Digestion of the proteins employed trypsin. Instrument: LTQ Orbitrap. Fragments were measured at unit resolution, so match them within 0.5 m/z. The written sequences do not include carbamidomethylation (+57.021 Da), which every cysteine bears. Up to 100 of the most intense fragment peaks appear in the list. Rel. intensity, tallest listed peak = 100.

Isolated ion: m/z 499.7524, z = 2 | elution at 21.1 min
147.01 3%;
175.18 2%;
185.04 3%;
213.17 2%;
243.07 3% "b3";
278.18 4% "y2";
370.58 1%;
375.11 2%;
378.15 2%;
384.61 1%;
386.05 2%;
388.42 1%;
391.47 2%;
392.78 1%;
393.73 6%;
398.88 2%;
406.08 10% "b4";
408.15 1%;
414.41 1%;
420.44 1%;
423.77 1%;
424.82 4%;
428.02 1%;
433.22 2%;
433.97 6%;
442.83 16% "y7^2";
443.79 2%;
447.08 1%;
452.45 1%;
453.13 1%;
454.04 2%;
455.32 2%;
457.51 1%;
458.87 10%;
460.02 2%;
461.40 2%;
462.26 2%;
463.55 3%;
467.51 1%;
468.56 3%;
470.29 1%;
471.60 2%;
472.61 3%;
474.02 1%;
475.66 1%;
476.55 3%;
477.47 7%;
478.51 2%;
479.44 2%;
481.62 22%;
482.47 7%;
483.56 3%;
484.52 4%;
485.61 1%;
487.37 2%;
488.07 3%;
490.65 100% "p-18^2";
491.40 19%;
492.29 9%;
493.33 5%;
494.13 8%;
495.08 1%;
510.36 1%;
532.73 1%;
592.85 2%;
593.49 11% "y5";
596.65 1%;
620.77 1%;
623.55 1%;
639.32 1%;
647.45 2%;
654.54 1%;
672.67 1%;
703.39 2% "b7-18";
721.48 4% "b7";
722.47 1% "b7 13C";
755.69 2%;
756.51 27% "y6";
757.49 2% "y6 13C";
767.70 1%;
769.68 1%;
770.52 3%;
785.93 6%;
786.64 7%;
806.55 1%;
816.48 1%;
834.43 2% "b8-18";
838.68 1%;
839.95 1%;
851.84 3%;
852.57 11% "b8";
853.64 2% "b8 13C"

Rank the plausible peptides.
GGQYTTLMK
Confidence: almost certain

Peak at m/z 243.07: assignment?
You are looking at b3 at m/z 243.07, which corresponds to the first 3 residues (GGQ), charge 1+.

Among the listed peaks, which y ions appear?
y2, y5, y6 and y7.